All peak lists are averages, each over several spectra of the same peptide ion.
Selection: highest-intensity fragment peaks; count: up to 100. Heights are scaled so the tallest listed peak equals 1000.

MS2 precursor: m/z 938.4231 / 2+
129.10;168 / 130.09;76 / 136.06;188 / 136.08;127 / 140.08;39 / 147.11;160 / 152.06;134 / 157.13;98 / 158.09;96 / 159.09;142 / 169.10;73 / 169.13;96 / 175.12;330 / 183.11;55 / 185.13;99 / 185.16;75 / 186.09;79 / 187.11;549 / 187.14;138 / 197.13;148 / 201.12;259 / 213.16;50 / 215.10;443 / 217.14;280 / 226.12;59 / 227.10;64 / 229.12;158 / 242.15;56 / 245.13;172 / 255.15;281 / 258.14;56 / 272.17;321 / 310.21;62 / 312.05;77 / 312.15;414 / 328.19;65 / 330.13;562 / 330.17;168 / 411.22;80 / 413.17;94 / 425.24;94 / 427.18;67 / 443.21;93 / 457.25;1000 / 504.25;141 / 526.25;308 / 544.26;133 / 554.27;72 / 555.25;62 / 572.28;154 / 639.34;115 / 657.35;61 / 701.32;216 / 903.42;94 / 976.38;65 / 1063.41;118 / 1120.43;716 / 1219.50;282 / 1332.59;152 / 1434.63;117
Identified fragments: 175.12 = y1 +R | 272.17 = y2 +P | 457.25 = y4 +GQ | 572.28 = y5 +N[+0.9840] | 701.32 = y6 +E | 976.38 = y8 +C[+57.0215]D | 1063.41 = y9 +S | 1120.43 = y10 +G | 1219.50 = y11 +V | 1332.59 = y12 +L | 215.10 = b2 +DV | 330.13 = b3 +D | 443.21 = b4 +L | 544.26 = b5 +T | 657.35 = b6 +L | 158.09 = y1-NH3 | 255.15 = y2-NH3 | 555.25 = y5-NH3 | 526.25 = b5-H2O | 639.34 = b6-H2O | 187.11 = a2 | 185.16 = LV-CO internal | 186.09 = GQ internal | 201.12 = DL-CO internal | 213.16 = LV internal | 226.12 = QP internal | 229.12 = DL internal | 312.15 = DLT-H2O internal | 328.19 = VDL internal | 330.17 = DLT internal
ID: DVDLTLVGSC[+57.0215]DEN[+0.9840]GQPR
ID confidence: 0.99
PTMs: carbamidomethylation on C10 and deamidation on N13
Calculated mass: 1874.8316 Da
Explained intensity: 69%
Bond coverage: 13 of 16
Protein match: Hydrogenase maturation factor HypC (hypC, P0AAM3)
Protein positions: 27-43
Residues whose order the peaks leave open: D1-V2, C10-D11, G14-Q15

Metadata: Biological source: Escherichia coli. Peptide fragmentation: HCD.